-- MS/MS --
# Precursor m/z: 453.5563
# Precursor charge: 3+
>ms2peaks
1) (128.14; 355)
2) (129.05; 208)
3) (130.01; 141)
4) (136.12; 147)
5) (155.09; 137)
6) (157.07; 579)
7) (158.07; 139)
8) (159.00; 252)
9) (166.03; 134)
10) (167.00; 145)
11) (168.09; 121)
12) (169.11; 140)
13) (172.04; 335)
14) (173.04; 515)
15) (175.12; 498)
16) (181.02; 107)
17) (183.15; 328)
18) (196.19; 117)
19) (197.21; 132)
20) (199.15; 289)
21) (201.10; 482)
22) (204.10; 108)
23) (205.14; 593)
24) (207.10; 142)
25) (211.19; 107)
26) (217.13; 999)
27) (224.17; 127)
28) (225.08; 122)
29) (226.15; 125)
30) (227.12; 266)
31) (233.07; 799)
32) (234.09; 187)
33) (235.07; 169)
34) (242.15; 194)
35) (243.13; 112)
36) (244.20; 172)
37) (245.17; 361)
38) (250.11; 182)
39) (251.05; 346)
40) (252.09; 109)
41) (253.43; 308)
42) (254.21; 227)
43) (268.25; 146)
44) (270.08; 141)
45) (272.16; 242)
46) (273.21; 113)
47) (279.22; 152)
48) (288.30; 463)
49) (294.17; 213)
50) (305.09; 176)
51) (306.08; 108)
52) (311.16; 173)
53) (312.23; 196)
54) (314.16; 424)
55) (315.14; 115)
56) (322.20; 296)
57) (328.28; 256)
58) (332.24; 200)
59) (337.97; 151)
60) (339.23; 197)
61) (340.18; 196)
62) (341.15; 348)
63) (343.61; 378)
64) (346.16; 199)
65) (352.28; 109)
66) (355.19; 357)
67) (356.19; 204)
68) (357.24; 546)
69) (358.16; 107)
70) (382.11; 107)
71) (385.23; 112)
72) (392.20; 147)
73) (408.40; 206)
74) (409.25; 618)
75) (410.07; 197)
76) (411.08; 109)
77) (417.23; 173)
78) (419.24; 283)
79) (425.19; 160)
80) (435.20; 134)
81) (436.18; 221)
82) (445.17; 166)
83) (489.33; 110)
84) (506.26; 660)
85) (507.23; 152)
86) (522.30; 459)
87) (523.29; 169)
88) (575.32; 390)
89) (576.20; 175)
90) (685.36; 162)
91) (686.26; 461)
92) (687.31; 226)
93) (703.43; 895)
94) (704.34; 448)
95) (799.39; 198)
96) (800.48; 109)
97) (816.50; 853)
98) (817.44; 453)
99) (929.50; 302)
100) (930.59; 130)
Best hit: VTMILQS[Phospho]PSFR (near certain, 99%)
Modifications: phosphorylation on S7; Neutral mass: 1357.647 Da
What each peak is: 506.26 -> y4 | 409.25 -> y3 | 205.14 -> y3++ | 157.07 -> y1-H2O | 173.04 -> a2 | 175.12 -> y1 | 201.10 -> b2 | 288.30 -> y5-H3PO4++ | 314.16 -> b3-H2O | 343.61 -> b6++ | 183.15 -> b2-H2O | 322.20 -> y2 | 332.24 -> b3 | 410.07 -> y3 M+1 | 445.17 -> b4 | 507.23 -> y4 M+1 | 392.20 -> y3-NH3 or y6-H2O++

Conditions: Species: Mus musculus. Instrument = Orbitrap Fusion Lumos. Fragment masses are of low resolution, good to about 0.5 m/z.